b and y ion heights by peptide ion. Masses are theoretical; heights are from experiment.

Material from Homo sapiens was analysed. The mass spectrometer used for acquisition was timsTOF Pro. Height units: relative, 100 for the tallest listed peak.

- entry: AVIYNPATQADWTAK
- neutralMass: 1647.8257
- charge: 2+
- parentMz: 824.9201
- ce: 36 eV
#Product m/z,int,Annotation
284.197,62,b3
319.198,68,y3
447.260,79,b4
505.277,62,y4
561.303,100,b5
620.304,38,y5
658.356,29,b6
691.341,60,y6
729.393,30,b7
819.400,16,y7
830.441,41,b8
920.447,30,y8
958.499,39,b9
991.484,33,y9
1088.537,88,y10
1144.563,12,b11
1202.580,68,y11
1365.643,16,y12
1478.727,26,y13

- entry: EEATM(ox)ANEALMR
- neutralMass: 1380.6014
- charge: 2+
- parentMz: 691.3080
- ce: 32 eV
#Product m/z,int,Annotation
419.243,88,y3
763.293,100,b7
804.403,96,y7
951.439,37,y8
1052.486,54,y9

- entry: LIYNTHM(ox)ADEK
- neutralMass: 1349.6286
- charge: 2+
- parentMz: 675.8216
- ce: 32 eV
#Product m/z,int,Annotation
462.219,42,y4
746.314,53,y6
847.361,26,y7
961.404,69,y8
1075.488,16,b9
1124.468,100,y9